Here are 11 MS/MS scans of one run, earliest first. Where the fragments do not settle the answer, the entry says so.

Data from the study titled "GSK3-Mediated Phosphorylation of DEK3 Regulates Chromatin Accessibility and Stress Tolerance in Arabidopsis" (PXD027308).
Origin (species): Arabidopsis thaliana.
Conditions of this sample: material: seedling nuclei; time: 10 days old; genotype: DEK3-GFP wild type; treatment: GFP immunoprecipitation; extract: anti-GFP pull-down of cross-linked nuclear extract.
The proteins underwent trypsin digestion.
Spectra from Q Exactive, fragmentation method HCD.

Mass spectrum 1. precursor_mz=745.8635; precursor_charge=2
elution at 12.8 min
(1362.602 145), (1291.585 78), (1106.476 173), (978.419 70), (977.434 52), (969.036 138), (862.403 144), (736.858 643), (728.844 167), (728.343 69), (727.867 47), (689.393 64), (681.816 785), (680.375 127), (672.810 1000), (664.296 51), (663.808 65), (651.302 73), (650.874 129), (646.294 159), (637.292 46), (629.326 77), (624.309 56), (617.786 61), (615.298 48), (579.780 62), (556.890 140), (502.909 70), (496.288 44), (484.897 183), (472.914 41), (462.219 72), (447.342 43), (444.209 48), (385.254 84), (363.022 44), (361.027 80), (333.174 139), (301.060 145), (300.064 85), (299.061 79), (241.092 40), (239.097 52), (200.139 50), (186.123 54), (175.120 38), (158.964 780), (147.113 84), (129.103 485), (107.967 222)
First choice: KAGKEDIQHEADK, carrying a sodium ion in place of a proton (+21.982 Da) at an undetermined site
ID confidence: 0.90
What each peak is:
y1: 147.113
y3: 333.174
y7: 862.403
y8: 977.434
y9: 1106.476
y10++: 617.786
y11: 1291.585
y11++: 646.294
y12++: 681.816
b2: 200.139
b4: 385.254
b6: 629.326
b10++: 579.780
b11++: 615.298
b12++: 672.810
y1-H2O: 129.103
y11-H2O++: 637.292
b5-H2O: 496.288
b12-H2O++: 663.808
b12-NH3++: 664.296
parent-H2O++: 736.858
int GK: 186.123

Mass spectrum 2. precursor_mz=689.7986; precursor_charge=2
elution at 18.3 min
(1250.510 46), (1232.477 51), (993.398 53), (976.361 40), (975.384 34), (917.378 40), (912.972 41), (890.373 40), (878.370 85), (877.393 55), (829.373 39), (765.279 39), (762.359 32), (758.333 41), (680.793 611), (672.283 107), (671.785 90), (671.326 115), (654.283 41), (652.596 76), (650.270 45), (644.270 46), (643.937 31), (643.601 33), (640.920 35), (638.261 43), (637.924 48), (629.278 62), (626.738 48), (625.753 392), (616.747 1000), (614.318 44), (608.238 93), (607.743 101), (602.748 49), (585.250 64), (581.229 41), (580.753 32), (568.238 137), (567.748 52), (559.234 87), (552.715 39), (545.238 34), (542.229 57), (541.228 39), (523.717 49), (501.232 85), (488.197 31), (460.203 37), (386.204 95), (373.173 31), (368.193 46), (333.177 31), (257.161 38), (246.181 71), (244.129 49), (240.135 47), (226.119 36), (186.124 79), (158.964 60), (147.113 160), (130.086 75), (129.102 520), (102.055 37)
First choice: AGKEDIQHEADK, carrying a calcium ion in place of two protons (+37.947 Da) at an undetermined site
ID confidence: 0.90
What each peak is:
y1: 147.113
y3: 333.177
y6: 765.279
y7: 878.370
y8: 993.398
y11++: 654.283
b3: 257.161
b4: 386.204
b5: 501.232
b6: 614.318
b9++: 523.717
b10++: 559.234
b11: 1232.477
b11++: 616.747
y1-H2O: 129.102
y1-NH3: 130.086
y2-H2O: 244.129
y8-H2O: 975.384
y8-NH3: 976.361
y8-H2O++: 488.197
y9-H2O++: 552.715
b3-NH3: 240.135
b4-H2O: 368.193
b11-H2O++: 607.743
b11-NH3++: 608.238
parent-H2O++: 680.793
int GK: 186.124
int KED: 373.173
immonium E: 102.055

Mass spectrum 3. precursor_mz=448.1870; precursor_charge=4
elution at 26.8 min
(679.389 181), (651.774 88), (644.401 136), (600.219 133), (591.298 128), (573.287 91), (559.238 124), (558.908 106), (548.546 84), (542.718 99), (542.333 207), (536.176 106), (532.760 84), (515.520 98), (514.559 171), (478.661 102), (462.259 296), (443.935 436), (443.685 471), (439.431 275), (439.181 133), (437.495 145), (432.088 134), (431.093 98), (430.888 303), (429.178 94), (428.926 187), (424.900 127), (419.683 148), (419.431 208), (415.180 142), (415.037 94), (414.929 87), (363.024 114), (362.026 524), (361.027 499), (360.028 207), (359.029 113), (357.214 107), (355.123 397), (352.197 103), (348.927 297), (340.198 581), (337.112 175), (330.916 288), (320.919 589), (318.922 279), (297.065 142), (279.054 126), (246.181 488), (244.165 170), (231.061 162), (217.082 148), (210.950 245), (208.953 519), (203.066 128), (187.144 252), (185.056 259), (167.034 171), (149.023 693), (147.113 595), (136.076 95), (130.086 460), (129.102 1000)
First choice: DDEKAETEDKESEVK plus a calcium ion in place of two protons (+37.947 Da), site not determined
ID confidence: 0.90
What each peak is:
y1: 147.113
y2: 246.181
y4: 462.259
y5: 591.298
y9++: 532.760
y11++: 651.774
y14+++: 558.908
y14++++: 419.431
b2: 231.061
b5: 559.238
b8++: 478.661
b9++: 536.176
b10++: 600.219
b13+++: 515.520
b14+++: 548.546
y1-H2O: 129.102
y1-NH3: 130.086
y3-H2O: 357.214
y5-H2O: 573.287
a2: 203.066
parent-H2O++++: 443.685
parent-NH3++++: 443.935
y14++++ iso1: 419.683

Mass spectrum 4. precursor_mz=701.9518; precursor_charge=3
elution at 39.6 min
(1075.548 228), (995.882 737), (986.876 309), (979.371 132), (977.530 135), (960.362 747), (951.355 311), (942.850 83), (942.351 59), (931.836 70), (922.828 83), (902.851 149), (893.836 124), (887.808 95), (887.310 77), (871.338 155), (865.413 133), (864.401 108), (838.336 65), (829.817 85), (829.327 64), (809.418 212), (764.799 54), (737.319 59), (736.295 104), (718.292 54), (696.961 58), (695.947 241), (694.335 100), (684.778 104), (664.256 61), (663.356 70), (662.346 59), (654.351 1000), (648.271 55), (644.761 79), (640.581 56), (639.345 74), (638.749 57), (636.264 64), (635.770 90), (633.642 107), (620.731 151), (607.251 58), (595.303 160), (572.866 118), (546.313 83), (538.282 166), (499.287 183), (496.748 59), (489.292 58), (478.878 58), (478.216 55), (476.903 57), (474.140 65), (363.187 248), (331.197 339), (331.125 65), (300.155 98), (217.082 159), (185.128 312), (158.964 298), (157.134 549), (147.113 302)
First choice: LADEEEEEEKKEEDSEK, carrying a calcium ion in place of two protons (+37.947 Da) at an undetermined site
ID confidence: 0.90
What each peak is:
y1: 147.113
y3: 363.187
y4: 478.216
y5: 607.251
y6: 736.295
y7: 864.401
y8++: 496.748
y13++: 838.336
y14++: 902.851
y15++: 960.362
y15+++: 640.581
y16++: 995.882
y16+++: 664.256
b2: 185.128
b3: 300.155
b10++: 620.731
b11++: 684.778
b14++: 871.338
b16++: 979.371
y6-H2O: 718.292
y12-H2O++: 764.799
y13-H2O++: 829.327
y13-NH3++: 829.817
y14-H2O++: 893.836
y15-H2O++: 951.355
y16-H2O++: 986.876
a2: 157.134
parent-H2O+++: 695.947
int SE: 217.082

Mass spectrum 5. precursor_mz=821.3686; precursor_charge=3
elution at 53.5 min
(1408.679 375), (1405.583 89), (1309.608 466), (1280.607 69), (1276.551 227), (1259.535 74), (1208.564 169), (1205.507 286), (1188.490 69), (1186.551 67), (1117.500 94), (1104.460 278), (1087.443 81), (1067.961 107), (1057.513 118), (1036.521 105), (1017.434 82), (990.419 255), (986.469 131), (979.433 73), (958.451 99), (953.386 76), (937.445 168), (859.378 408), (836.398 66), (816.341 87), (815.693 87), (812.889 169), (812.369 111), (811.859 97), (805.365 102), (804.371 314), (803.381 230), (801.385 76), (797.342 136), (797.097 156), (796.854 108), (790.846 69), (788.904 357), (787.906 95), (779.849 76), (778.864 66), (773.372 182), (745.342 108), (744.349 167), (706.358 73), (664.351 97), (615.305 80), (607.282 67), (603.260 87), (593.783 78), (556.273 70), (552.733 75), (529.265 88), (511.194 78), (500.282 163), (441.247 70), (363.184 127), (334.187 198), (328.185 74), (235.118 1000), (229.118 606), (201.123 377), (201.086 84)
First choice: VEVTKDEGQAEATNMDEDAD[-18.0106]GKK
ID confidence: 0.80
What each peak is:
y5: 500.282
y6: 615.305
y7: 744.349
y8: 859.378
y9: 990.419
y10: 1104.460
y10++: 552.733
y11: 1205.507
y11++: 603.260
y12: 1276.551
y13: 1405.583
y18++: 953.386
y20++: 1067.961
y21++: 1117.500
b2: 229.118
b3: 328.185
b7: 801.385
b9: 986.469
b10: 1057.513
b10++: 529.265
b11: 1186.551
b11++: 593.783
b19++: 1017.434
y10-NH3: 1087.443
y11-NH3: 1188.490
y12-NH3: 1259.535
a2: 201.123
parent-NH3+++: 815.693
int AE: 201.086

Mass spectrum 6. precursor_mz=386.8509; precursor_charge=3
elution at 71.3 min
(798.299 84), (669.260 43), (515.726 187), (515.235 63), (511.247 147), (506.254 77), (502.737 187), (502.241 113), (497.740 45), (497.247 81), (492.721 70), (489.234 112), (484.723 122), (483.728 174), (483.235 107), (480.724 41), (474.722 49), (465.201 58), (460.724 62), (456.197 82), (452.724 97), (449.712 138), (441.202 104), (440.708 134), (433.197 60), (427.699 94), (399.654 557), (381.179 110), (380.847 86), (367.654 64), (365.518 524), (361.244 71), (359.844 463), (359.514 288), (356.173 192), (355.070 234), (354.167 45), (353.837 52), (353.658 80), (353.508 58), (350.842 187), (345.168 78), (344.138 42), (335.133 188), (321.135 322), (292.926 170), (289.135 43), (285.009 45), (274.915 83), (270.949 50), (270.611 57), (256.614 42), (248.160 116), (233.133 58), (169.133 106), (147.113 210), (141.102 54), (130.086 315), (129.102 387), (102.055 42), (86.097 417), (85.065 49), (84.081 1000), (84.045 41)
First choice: M[+15.9949]IIQEELTK with a calcium ion in place of two protons (+37.947 Da) (unlocalised)
ID confidence: 0.90
What each peak is:
y1: 147.113
y2: 248.160
y3: 361.244
y7++: 449.712
y8++: 506.254
b5: 669.260
b6: 798.299
y1-H2O: 129.102
y1-NH3: 130.086
y7-H2O++: 440.708
y7-NH3++: 441.202
y8-H2O++: 497.247
y8-NH3++: 497.740
a2: 233.133
parent-CH4SO+++: 365.518
parent-H2O+++: 380.847
parent-NH3+++: 381.179
immonium E-H2O: 84.045
immonium K-NH3: 84.081
immonium L/I: 86.097
immonium E: 102.055

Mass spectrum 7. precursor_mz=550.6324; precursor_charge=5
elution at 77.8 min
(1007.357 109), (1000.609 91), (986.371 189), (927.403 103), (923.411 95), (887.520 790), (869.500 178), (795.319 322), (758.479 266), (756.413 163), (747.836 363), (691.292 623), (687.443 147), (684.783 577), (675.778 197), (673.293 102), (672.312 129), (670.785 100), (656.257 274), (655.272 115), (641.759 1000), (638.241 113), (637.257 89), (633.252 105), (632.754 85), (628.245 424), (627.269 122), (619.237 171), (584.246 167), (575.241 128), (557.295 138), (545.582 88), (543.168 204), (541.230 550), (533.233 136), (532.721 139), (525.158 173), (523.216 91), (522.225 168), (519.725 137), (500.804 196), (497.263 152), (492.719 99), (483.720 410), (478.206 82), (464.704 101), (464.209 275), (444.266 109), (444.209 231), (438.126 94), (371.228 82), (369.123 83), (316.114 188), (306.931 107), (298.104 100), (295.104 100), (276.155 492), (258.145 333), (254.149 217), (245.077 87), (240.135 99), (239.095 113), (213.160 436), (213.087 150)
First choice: DGNTGDIKEEGTLVDEDKGTDMDEK plus a calcium ion in place of two protons (+37.947 Da), site not determined
ID confidence: 0.40
What each peak is:
y2: 276.155
y4: 522.225
y5: 637.257
y7: 795.319
y8: 923.411
y9++: 519.725
y10++: 584.246
y11++: 641.759
y12++: 691.292
y13++: 747.836
b12++: 628.245
b13++: 684.783
y2-H2O: 258.145
y5-H2O: 619.237
y10-H2O++: 575.241
y11-H2O++: 632.754
y11-NH3++: 633.252
b13-H2O++: 675.778
int LV: 213.160
int DE: 245.077
int EEG-H2O: 298.104
int EEG: 316.114
int IKE: 371.228
int KEEG: 444.209

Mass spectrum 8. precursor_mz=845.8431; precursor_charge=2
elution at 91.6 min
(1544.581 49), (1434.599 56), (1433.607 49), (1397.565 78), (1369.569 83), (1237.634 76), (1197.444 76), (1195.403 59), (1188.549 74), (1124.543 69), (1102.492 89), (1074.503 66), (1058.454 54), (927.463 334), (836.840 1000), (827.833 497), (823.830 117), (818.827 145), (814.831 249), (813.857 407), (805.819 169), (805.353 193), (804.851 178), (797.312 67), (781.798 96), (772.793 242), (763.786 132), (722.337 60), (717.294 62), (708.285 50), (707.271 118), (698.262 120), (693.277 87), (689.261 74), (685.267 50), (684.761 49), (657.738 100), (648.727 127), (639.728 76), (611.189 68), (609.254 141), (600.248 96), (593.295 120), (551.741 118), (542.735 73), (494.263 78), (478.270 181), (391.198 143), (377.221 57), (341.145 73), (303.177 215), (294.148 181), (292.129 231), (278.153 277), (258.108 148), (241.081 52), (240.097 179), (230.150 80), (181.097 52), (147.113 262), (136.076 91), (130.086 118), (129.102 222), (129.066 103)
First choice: not identified

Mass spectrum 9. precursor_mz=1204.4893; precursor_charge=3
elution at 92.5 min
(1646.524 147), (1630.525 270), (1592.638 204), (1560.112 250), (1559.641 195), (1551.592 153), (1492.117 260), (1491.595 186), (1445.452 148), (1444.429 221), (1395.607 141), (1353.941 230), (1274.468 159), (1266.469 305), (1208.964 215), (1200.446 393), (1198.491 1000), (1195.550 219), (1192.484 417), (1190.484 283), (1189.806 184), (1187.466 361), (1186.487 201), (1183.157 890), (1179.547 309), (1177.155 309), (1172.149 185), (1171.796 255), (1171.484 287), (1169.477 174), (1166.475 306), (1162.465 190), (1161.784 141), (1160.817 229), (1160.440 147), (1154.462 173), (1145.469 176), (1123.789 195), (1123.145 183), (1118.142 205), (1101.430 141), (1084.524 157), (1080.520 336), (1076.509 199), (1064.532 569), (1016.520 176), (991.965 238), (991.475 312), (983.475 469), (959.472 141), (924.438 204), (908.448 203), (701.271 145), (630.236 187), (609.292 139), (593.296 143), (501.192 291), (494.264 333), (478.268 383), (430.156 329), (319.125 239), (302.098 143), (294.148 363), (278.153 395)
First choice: DEGQAEATNM[+15.9949]DEDADGKKEQTDDGVSVEDTVMK + a potassium ion in place of a proton (+37.956 Da) (site open)
ID confidence: 0.35
What each peak is:
y2: 278.153
y4: 478.268
y5: 593.296
y10: 1064.532
y11: 1179.547
y18++: 983.475
y20++: 1076.509
b3: 302.098
b4: 430.156
b5: 501.192
b6: 630.236
b7: 701.271
b15: 1646.524
b23++: 1274.468
parent-CH4SO+++: 1183.157
parent-H2O+++: 1198.491

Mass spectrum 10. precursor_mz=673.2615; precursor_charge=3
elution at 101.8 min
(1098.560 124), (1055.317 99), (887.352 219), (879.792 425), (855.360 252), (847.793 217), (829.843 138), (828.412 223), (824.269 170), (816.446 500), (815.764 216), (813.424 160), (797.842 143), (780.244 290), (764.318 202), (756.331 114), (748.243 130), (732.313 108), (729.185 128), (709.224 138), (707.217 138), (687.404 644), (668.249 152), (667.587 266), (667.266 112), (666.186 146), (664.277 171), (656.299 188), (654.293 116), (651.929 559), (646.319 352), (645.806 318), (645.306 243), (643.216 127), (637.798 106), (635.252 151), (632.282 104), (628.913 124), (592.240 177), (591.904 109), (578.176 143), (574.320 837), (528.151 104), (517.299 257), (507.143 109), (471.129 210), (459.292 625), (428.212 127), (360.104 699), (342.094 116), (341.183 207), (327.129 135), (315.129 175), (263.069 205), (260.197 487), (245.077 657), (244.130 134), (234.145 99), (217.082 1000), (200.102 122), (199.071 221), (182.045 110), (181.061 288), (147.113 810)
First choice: DEDMAEPDNM[+15.9949]EIDAQIK with a calcium ion in place of two protons (+37.947 Da); the site is not settled
ID confidence: 0.60
Could also be: DEDM[+15.9949]AEPDNMEIDAQIK and a calcium ion in place of two protons (+37.947 Da), position not fixed by the fragments (0.25)
Same sequence; the site is what is uncertain.
What each peak is (best match):
y1: 147.113
y2: 260.197
y4: 459.292
y5: 574.320
y6: 687.404
y7: 816.446
y11++: 645.306
y13++: 764.318
y14++: 829.843
y15++: 887.352
y15+++: 591.904
b2: 245.077
b3: 360.104
y14-CH4SO++: 797.842
b3-H2O: 342.094
a2: 217.082
parent-CH4SO+++: 651.929
parent-NH3+++: 667.587
int AQ: 200.102
int DAQ: 315.129
int PDN: 327.129
int IDAQ: 428.212
y15+++ iso1: 592.240
y11++ iso1: 645.806

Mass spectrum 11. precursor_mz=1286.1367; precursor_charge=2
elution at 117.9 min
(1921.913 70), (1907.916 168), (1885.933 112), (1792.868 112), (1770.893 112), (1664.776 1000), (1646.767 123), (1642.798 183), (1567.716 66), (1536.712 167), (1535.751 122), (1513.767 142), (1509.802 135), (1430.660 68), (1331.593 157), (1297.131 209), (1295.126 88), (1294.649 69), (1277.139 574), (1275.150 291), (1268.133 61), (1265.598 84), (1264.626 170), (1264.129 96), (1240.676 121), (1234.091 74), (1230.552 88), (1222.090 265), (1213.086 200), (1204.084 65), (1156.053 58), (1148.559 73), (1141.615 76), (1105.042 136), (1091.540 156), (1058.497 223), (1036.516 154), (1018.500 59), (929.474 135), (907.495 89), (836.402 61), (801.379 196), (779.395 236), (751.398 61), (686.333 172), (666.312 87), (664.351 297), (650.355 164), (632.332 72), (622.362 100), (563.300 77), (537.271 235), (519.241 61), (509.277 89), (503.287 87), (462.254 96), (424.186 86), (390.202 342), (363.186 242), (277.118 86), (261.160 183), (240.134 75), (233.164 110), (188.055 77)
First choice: LFEFLEKPHVTGDVTGDTTVSEK + a sodium ion in place of a proton (+21.982 Da) (site open)
ID confidence: 0.90
What each peak is:
y3: 363.186
y4: 462.254
y5: 563.300
y6: 664.351
y8: 836.402
y10: 1036.516
y12: 1230.552
y13: 1331.593
y14: 1430.660
y15: 1567.716
y16: 1664.776
y18: 1921.913
y20++: 1091.540
y21++: 1156.053
b2: 261.160
b3: 390.202
b4: 537.271
b5: 650.355
b6: 779.395
b7: 907.495
b9: 1141.615
b10: 1240.676
b13: 1535.751
b16: 1792.868
b17: 1907.916
b20++: 1105.042
b21++: 1148.559
b22++: 1213.086
y10-H2O: 1018.500
y16-H2O: 1646.767
b22-H2O++: 1204.084
a2: 233.164
a4: 509.277
a5: 622.362
a6: 751.398
parent-H2O++: 1277.139
int FE: 277.118
int FEF: 424.186
int EFLE: 519.241